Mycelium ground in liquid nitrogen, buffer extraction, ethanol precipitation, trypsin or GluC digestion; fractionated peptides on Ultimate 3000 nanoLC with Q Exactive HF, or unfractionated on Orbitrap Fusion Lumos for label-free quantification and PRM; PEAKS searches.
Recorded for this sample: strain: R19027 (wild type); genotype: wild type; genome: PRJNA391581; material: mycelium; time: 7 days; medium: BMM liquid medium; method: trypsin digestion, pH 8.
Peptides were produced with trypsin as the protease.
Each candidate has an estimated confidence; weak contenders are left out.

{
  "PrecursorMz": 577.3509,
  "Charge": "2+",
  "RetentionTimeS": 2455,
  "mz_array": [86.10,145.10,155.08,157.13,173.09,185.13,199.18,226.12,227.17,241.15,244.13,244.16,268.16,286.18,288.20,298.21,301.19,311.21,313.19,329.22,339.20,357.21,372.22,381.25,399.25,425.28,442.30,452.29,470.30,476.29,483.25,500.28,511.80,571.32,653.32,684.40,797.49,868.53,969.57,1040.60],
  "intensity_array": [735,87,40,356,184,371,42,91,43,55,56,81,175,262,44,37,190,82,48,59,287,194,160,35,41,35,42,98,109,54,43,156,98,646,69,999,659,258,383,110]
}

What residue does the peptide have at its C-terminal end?
K = lysine.

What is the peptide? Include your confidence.
1. IATAILAQAGPK - almost certain, 99%

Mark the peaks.
  86.10 L/I immonium
  145.10 AT-CO internal
  155.08 GP internal
  157.13 a2
  173.09 AT internal
  185.13 b2
  199.18 IL-CO internal
  226.12 AGP internal
  227.17 IL internal
  244.13 ATA internal
  244.16 y2
  268.16 b3-H2O
  286.18 b3
  298.21 AIL internal
  301.19 y3
  313.19 LAQ internal
  329.22 a4
  339.20 b4-H2O
  357.21 b4
  372.22 y4
  442.30 a5
  452.29 b5-H2O
  470.30 b5
  476.29 y10-H2O(2+)
  483.25 y5-NH3
  500.28 y5
  511.80 y11-H2O(2+)
  571.32 y6
  684.40 y7
  797.49 y8
  969.57 y10
  1040.60 y11

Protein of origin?
Mannan endo-1,6-alpha-mannosidase (SMACR_01656, A0A8S8ZC70), residues 90 to 101.

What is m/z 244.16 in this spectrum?
m/z 244.16 = y2; the last 2 residues (PK), charge 1+.

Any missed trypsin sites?
Zero.